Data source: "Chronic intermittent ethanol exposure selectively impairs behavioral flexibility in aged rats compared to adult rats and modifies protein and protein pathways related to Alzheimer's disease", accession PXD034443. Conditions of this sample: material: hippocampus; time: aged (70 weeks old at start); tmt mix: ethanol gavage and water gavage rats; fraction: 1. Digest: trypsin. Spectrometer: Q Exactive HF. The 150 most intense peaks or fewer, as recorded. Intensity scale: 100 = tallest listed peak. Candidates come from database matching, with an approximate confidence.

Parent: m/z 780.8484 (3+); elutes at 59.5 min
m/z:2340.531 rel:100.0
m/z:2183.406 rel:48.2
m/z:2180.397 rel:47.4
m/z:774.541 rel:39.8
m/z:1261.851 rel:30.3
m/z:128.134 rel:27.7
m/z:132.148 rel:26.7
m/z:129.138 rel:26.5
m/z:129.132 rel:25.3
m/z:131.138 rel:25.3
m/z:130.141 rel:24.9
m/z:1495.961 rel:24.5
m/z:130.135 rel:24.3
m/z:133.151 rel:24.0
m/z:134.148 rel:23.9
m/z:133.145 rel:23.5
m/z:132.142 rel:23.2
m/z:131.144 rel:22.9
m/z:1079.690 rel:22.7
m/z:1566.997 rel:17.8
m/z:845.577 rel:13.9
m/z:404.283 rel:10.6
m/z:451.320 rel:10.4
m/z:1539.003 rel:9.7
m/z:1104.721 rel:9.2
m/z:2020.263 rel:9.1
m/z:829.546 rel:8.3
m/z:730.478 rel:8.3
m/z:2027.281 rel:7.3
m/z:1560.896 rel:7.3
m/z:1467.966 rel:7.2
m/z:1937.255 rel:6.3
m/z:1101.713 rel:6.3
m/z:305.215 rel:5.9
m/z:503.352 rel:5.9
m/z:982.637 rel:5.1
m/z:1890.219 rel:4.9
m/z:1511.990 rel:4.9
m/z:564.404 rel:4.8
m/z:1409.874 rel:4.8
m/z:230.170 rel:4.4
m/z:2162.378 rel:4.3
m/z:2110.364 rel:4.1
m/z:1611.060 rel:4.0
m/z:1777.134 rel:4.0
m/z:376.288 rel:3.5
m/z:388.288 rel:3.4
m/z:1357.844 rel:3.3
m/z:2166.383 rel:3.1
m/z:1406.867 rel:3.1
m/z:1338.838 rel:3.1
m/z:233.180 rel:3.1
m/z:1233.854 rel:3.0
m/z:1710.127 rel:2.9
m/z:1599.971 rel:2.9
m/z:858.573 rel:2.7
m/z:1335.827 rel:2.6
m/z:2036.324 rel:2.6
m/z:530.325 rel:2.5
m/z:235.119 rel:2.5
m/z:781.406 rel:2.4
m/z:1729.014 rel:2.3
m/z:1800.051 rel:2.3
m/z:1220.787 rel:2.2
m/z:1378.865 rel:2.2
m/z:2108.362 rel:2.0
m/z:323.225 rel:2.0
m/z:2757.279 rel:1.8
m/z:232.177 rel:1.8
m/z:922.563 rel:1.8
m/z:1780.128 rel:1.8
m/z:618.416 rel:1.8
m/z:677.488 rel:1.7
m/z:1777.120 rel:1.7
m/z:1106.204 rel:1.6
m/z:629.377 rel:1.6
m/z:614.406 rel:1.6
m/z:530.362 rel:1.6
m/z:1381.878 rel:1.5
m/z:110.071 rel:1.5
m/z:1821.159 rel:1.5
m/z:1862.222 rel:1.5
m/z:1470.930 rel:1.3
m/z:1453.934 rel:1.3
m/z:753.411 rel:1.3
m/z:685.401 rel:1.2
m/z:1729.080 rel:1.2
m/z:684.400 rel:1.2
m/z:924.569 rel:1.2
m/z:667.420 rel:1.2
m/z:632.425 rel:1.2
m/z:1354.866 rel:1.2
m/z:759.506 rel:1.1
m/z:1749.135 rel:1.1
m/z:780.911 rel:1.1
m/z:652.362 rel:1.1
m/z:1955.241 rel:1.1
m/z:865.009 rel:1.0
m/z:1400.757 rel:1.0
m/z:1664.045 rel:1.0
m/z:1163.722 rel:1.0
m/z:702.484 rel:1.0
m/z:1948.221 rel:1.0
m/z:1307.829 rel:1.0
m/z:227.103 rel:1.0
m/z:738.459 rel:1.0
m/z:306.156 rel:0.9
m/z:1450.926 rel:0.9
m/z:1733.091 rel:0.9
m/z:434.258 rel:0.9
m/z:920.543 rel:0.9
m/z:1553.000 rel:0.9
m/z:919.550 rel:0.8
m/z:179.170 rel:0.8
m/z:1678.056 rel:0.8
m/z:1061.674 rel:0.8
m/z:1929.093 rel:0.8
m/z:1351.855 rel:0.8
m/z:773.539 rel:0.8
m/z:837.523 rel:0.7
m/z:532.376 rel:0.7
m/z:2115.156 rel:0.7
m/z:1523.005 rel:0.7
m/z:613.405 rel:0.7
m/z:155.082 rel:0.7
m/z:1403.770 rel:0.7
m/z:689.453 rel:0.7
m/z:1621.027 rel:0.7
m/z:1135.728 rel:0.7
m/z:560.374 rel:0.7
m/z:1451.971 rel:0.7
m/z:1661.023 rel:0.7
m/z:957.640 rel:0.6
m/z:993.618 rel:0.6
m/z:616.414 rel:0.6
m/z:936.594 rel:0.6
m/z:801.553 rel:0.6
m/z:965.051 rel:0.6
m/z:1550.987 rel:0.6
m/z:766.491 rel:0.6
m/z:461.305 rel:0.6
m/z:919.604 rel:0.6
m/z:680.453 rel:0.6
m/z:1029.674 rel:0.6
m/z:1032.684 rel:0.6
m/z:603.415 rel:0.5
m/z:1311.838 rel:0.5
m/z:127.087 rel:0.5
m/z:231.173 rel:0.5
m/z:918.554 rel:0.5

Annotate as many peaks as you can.
y1 (451.320), y2 (564.404), y3 (677.488), y4 (774.541), y5 (845.577), y6 (982.637), y7 (1079.690), y8 (1511.990), y9 (1611.060), y10 (1710.127), y11^2+ (919.604), y12 (1937.255), b1 (404.283), b2 (503.352), b4 (730.478), b5 (829.546), b6 (1261.851), b8 (1495.961), b9 (1566.997), b10 (1664.045), b11 (1777.134), b12 (1890.219), y11-NH3 (1821.159), b3-H2O (613.405), a1 (376.288), a3 (603.415), a4 (702.484), a5 (801.553), a6 (1233.854), a8 (1467.966), a9 (1539.003), a11 (1749.135), a12 (1862.222), precursor (2340.531), int. PHA (306.156), int. PHAPLI (629.377), int. K(tmtpro)PH (667.420), int. K(tmtpro)PHA (738.459), int. QVVK(tmtpro) (759.506), int. VK(tmtpro)PH (766.491), immonium H (110.071), intact tag (305.215), reporter (128.134), reporter (129.132), reporter (129.138), reporter (130.135), reporter (130.141), reporter (131.138), reporter (131.144), reporter (132.142), reporter (132.148), reporter (133.145), reporter (133.151), reporter (134.148)

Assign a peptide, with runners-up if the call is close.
{"(tmtpro)-VVQVVK(tmtpro)PHAPLIK(tmtpro)": "very high, 99%"}

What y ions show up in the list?
y1, y2, y3, y4, y5, y6, y7, y8, y9, y10, y11 and y12.

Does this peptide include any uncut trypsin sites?
None.